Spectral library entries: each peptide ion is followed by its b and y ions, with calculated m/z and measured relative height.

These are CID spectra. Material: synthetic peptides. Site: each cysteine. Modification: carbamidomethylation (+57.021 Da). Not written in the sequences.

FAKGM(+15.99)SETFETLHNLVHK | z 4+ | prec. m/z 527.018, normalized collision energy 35
147.113 1 y1
166.113 1 y4+++
192.124 1 y3++
204.127 1 y5+++
219.113 5 b2
249.814 1 y6+++
276.136 2 b5++
284.172 2 y2
305.687 1 y5++
319.652 3 b6++
321.191 1 y8+++
347.208 2 b3
364.205 1 y9+++
374.217 4 y6++
383.240 2 y3
384.173 29 b7++
404.229 2 b4
413.228 6 y10+++
430.759 2 y7++
434.697 13 b8++
446.910 14 y11+++
481.283 13 y8++
496.324 2 y4
499.234 9 b13+++
508.231 10 b9++
545.804 18 y9++
551.265 5 b5
567.947 1 y14+++
572.753 2 b10++
574.943 2 b15+++
586.954 1 y15+++
607.966 1 b16+++
610.367 10 y5
619.338 22 y10++
629.652 28 y16+++
638.297 4 b6
653.652 43 b17+++
669.862 100 y11++
734.383 6 y12++
747.426 2 y6
748.348 1 b13++
767.339 7 b7
777.899 4 y13++
805.369 2 b14++
851.417 1 y14++
860.510 1 y7
861.911 1 b15++
868.387 2 b8
879.928 1 y15++
911.446 2 b16++
961.558 1 y8
979.494 1 y17++
979.975 1 b17++
1090.600 1 y9

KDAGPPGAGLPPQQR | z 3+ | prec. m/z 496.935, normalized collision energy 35
158.087 1 b3++
175.119 3 y1
186.598 1 b4++
216.122 1 y3++
235.124 1 b5++
244.129 1 b2
264.648 1 y4++
303.178 1 y2
312.161 1 b7++
313.174 64 y5++
315.166 1 b3
347.680 1 b8++
369.716 3 y6++
372.188 6 b4
376.190 2 b9++
398.227 1 y7++
431.236 3 y3
432.732 100 b10++
433.746 37 y8++
462.257 3 y9++
469.241 7 b5
481.259 10 b11++
528.289 4 y4
566.293 2 b6
593.814 1 b13++
623.315 5 b7
623.339 5 y13++
625.342 82 y5
680.852 3 y14++
694.352 3 b8
738.426 1 y6
751.373 6 b9
795.447 1 y7
864.457 21 b10
866.484 1 y8
1245.670 1 y13

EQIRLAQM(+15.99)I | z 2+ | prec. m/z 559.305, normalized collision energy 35
258.108 5 b2
264.150 1 b4++
279.137 42 y2
356.211 1 b6++
371.193 3 b3
374.213 1 y6++
407.196 29 y3
420.240 3 b7++
430.755 1 y7++
478.233 12 y4
493.758 100 b8++
527.294 61 b4
591.317 12 y5
640.378 7 b5
711.415 24 b6
747.418 24 y6
839.473 27 b7
860.502 11 y7
986.509 2 b8
988.561 1 y8